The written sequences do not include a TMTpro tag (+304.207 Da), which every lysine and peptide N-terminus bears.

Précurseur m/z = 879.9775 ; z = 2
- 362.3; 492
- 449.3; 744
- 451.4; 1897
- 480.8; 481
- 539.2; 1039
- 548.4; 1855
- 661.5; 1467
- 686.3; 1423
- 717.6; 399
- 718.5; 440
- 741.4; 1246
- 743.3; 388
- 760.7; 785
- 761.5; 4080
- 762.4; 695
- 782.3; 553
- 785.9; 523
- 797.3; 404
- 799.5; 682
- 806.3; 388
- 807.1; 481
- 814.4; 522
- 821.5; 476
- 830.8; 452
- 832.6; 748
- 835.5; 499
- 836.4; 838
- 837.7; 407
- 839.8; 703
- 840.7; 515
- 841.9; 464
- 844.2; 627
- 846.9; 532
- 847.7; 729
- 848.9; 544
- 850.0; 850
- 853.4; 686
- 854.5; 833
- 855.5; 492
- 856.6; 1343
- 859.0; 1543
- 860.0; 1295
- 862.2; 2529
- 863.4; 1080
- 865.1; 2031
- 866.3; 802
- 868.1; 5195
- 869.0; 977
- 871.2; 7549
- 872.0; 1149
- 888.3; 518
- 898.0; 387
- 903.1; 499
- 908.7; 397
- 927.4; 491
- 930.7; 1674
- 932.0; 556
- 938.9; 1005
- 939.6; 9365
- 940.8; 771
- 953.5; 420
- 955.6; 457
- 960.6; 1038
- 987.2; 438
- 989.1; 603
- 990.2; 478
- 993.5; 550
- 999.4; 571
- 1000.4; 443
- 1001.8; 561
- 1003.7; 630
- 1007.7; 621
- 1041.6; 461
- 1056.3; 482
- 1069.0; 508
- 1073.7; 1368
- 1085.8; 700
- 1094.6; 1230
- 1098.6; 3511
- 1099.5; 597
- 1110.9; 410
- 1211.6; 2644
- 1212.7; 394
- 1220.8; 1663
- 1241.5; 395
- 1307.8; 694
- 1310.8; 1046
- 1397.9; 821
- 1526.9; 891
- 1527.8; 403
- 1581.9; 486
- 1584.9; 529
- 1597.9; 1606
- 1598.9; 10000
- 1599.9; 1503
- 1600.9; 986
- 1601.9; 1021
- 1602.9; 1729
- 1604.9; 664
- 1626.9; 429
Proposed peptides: {"GSVLGNQLFSYGGR": 0.99}
PTMs: only the fixed ones; Precursor error: +1.1 ppm; Bonds covered: 12 of 13; Source protein: Terribly reduced optic lobes, isoform BD (trol, A0ACD4DAU3); Protein positions: 2470-2483; Order not shown by the fragments: Y11-G12
Interpreted peaks: [(539.2, "y5"), (686.3, "y6"), (799.5, "y7"), (1041.6, "y9"), (1098.6, "y10"), (1211.6, "y11"), (1310.8, "y12"), (1397.9, "y13"), (362.3, "b1"), (449.3, "b2"), (548.4, "b3"), (661.5, "b4"), (718.5, "b5"), (832.6, "b6"), (960.6, "b7"), (1073.7, "b8"), (1220.8, "b9"), (1307.8, "b10"), (1527.8, "b12"), (1584.9, "b13"), (871.2, "parent-H2O++"), (1099.5, "y10 iso1"), (1212.7, "y11 iso1")]

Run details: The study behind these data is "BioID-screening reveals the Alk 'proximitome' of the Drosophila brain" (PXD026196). Origin (species): Drosophila melanogaster. Sample details: material: larval brain; extract: streptavidin pull-down of biotinylated proteins. enzyme=trypsin. MS instrument: Orbitrap Fusion Lumos | fragmentation: CID. Expect fragment mass errors of up to 0.5 m/z.